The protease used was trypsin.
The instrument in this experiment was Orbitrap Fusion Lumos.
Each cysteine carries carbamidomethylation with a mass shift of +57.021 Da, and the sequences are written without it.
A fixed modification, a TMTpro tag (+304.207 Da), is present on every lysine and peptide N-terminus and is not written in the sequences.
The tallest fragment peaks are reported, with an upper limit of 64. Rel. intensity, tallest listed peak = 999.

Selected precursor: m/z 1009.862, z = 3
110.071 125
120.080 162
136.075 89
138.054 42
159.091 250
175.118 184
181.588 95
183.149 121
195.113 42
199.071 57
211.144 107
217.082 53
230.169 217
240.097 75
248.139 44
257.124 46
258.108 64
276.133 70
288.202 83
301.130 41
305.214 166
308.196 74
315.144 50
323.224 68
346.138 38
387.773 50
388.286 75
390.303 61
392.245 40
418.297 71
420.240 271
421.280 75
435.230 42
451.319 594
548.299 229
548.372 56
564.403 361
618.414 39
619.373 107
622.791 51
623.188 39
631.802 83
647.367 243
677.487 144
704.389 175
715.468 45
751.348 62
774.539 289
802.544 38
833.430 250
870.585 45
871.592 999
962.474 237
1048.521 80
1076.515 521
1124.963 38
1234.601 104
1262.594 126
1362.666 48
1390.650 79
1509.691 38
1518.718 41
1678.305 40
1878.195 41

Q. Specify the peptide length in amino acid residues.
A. 20 residues in total.

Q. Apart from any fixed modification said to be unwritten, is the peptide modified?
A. No reportable modification.

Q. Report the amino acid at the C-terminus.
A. Lysine (K)

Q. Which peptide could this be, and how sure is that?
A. DQVGEENWQQFSEQFPPLLK, probability 99%

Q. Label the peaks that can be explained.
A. y1 = 451.319, y2 = 564.403, y3 = 677.487, y4 = 774.539, y4^2 = 387.773, y5 = 871.592, b1 = 420.240, b2 = 548.299, b3 = 647.367, b4 = 704.389, b5 = 833.430, b6 = 962.474, b7 = 1076.515, b8 = 1262.594, b9 = 1390.650, b10 = 1518.718, a1 = 392.245, a3 = 619.373, a7 = 1048.521, a8 = 1234.601, a9 = 1362.666, internal-PL-CO = 183.149, internal-PP = 195.113, internal-SE-H2O = 199.071, internal-PL = 211.144, internal-SE = 217.082, internal-EQ-H2O = 240.097, internal-QF-CO = 248.139, internal-QQ = 257.124, internal-EQ = 258.108, internal-QF = 276.133, internal-NW = 301.130, internal-PPL = 308.196, internal-WQ = 315.144, internal-PPLL = 421.280, immonium F = 120.080, immonium W = 159.091, tag ion = 305.214

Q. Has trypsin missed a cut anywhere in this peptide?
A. None.

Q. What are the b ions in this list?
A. b1, b2, b3, b4, b5, b6, b7, b8, b9 and b10.

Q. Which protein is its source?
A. Transportin-2 (Tnpo2, Q99LG2), residues 859 to 878.